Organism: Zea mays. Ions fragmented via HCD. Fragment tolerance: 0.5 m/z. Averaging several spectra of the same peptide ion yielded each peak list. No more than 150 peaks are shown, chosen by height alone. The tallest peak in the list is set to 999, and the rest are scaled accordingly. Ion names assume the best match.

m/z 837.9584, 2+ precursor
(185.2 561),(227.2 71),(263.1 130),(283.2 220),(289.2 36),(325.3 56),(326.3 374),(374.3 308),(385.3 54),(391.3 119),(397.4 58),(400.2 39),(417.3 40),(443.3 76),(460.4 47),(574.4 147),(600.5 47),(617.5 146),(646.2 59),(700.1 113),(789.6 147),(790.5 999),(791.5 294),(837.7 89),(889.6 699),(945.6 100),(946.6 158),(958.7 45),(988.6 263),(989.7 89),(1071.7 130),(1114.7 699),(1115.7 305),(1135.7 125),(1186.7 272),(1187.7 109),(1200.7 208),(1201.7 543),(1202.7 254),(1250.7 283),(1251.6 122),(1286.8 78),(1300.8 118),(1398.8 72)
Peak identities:
- 374.3: y3
- 790.5: y8
- 889.6: y9
- 988.6: y10
- 1135.7: y11
- 1250.7: y12
- 326.3: b3
- 443.3: y4-H2O
- 1398.8: b14-NH3
- 185.2: a2
- 397.4: a4
- 791.5: y8 isotope
- 989.7: y10 isotope
- 1251.6: y12 isotope
Peptide: VIIVDM[Oxidation]VVGGQSSNIK, good, 90%
Theoretical neutral mass: 1673.9022 Da
Explained intensity: 49%
Backbone bonds with an ion: 7 of 15
Order not shown by the fragments: V1-I3, G9-S13, N14-K16